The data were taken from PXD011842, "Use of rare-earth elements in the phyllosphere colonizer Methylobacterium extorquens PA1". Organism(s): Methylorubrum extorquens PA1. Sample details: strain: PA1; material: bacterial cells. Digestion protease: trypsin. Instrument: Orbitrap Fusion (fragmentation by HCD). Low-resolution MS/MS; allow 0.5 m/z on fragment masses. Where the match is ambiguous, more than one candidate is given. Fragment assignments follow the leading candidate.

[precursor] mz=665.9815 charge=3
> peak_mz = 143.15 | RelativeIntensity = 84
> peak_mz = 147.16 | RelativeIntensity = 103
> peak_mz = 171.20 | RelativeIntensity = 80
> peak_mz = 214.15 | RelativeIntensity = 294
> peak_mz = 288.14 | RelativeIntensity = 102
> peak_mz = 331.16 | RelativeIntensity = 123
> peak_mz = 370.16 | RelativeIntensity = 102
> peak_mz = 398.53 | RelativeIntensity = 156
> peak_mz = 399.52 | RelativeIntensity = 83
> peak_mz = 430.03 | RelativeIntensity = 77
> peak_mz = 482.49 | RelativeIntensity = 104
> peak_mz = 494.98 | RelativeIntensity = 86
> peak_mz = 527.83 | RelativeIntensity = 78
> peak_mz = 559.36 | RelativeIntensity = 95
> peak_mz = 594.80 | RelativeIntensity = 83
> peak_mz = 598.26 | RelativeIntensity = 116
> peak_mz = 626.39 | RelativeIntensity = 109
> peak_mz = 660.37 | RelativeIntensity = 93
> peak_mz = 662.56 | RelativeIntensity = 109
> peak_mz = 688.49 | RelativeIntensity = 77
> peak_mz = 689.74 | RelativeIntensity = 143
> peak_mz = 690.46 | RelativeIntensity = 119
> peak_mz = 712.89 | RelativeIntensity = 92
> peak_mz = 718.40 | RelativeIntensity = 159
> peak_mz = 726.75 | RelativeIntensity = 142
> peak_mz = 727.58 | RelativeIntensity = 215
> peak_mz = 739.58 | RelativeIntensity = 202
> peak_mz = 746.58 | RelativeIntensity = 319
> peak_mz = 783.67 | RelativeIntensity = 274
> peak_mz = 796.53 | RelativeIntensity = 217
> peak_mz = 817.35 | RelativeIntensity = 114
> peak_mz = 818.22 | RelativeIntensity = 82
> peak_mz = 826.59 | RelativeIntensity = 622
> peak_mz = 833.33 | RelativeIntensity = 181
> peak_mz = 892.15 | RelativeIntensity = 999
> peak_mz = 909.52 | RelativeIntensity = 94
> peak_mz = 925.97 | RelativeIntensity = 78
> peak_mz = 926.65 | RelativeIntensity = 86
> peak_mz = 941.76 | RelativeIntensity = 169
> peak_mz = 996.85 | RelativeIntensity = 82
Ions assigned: y1 +K = 147.16, y4 +FGM = 482.49, y6 +PC[Carbamidomethyl] = 739.58, y7 +G = 796.53, y8 +L = 909.52, y13²⁺ = 746.58, y14²⁺ +C[Carbamidomethyl] = 826.59, y15²⁺ +M = 892.15, y16²⁺ +V = 941.76, b2 +[Carbamyl]-AV = 214.15, precursor-H2O³⁺ = 660.37
Leading candidate: [Carbamyl]-AVMC[Carbamidomethyl]LREPSLGPC[Carbamidomethyl]FGMK, fairly confident
Monoisotopic mass: 1994.9199 Da
Error: +1.4 ppm
Backbone bonds with an ion: 9 of 16
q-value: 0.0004
Taxon: Methylorubrum extorquens